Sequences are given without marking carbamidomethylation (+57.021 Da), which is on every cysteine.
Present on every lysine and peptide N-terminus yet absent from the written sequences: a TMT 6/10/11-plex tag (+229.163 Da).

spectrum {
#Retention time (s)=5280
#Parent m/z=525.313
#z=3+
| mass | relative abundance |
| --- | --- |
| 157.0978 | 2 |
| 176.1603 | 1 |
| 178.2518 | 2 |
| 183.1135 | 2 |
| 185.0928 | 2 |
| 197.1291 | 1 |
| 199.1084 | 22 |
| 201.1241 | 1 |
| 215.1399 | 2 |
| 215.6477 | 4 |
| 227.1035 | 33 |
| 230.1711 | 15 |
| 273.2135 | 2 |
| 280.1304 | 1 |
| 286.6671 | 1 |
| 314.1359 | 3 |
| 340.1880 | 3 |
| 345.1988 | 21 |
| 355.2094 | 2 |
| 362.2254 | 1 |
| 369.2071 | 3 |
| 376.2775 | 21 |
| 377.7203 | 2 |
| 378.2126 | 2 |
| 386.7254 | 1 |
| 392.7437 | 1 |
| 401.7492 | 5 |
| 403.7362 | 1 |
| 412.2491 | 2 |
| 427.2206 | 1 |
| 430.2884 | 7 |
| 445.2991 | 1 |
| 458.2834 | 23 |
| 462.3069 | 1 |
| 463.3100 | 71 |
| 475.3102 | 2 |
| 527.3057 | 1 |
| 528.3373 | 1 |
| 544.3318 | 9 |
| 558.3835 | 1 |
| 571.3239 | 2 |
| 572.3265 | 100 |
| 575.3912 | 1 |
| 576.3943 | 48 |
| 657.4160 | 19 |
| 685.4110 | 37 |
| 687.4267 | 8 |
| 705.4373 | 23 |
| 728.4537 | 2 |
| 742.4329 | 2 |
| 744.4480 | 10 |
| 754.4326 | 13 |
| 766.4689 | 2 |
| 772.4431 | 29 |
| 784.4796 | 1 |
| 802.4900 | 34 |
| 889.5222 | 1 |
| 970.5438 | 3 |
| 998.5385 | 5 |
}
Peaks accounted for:
m/z 376.2775: y1+
m/z 463.3100: y2+
m/z 576.3943: y3+
m/z 705.4373: y4+
m/z 802.4900: y5+
m/z 401.7492: y5++
m/z 889.5222: y6+
m/z 345.1988: b1+
m/z 458.2834: b2+
m/z 572.3265: b3+
m/z 685.4110: b4+
m/z 772.4431: b5+
m/z 998.5385: b7+
m/z 445.2991: y2-H2O+
m/z 558.3835: y3-H2O+
m/z 687.4267: y4-H2O+
m/z 784.4796: y5-H2O+
m/z 392.7437: y5-H2O++
m/z 754.4326: b5-H2O+
m/z 430.2884: a2+
m/z 544.3318: a3+
m/z 657.4160: a4+
m/z 744.4480: a5+
m/z 970.5438: a7+
m/z 157.0978: int(SP-CO)
m/z 183.1135: int(LS-H2O)
m/z 185.0928: int(SP)
m/z 199.1084: int(PE-CO)
m/z 201.1241: int(LS)
m/z 227.1035: int(PE)
m/z 314.1359: int(SPE)
m/z 340.1880: int(PEI)
m/z 427.2206: int(LSPE)
m/z 230.1711: intact tag
Best hit: DINLSPEISK
Conf.: firm
Cleavages seen: 9 of 9
Protein's organism: Desulfitobacterium hafniense
Measured neutral mass: 1572.917 Da
Residues whose order the peaks leave open: none

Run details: This one is from Desulfitobacterium hafniense DCB-2. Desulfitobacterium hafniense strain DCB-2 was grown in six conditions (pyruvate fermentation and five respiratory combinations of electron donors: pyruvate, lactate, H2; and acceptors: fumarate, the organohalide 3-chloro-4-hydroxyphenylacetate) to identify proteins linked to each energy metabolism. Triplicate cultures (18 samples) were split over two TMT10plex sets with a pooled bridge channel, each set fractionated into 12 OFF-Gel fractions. Sample conditions: strain: DCB-2; material: cells; extract: OFF-Gel peptide fraction; fraction: 01. Digestion: trypsin. Instrument used: Orbitrap Fusion Lumos. Fragmentation used: HCD.